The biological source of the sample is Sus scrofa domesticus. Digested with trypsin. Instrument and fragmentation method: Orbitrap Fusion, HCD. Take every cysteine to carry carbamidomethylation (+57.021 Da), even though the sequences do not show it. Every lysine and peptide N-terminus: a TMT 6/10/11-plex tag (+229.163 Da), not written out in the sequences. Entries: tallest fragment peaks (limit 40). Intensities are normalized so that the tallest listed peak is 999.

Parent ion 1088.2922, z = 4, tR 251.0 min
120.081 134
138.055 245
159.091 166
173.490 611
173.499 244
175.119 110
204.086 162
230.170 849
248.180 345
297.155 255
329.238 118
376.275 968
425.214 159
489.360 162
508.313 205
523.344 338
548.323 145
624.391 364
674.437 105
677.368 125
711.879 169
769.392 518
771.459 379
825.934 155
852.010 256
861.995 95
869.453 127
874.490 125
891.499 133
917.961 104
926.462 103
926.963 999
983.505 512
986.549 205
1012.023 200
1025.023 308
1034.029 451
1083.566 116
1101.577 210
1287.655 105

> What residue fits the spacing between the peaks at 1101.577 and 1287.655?
The distance between the peaks is 186.078, which fits the residue mass of tryptophan (W), 186.079.

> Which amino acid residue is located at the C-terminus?
Lysine, i.e. K.

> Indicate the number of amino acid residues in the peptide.
It has 31 residues.

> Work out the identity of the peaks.
376.275	y1+ +K
523.344	y2+ +F
624.391	y3+ +T
771.459	y4+ +F
986.549	y6+ +SQ
1101.577	y7+ +D
1287.655	y8+ +W
508.313	b5++
711.879	b8++ +EYD
769.392	b9++ +D
825.934	b10++ +L
869.453	b11++ +S
926.963	b12++ +D
983.505	b13++ +L
1034.029	b14++ +T
1083.566	y7-H2O+
917.961	b12-H2O++
1025.023	b14-H2O++
297.155	internal PAQ
425.214	internal PAQQ
120.081	imm F
159.091	imm W
230.170	cleaved tag

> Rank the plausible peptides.
EALKDEYDDLSDLTPAQQETLNDWDSQFTFK [99%]

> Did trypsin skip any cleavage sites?
Yes, 1; the enzyme did not cut after K4.

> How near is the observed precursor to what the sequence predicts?
The m/z calculates to 1088.2941, so the error is -1.7 ppm.

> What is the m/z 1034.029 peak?
At m/z 1034.029 the ion is b14++, which denotes the first 14 residues (EALKDEYDDLSDLT), charge 2+.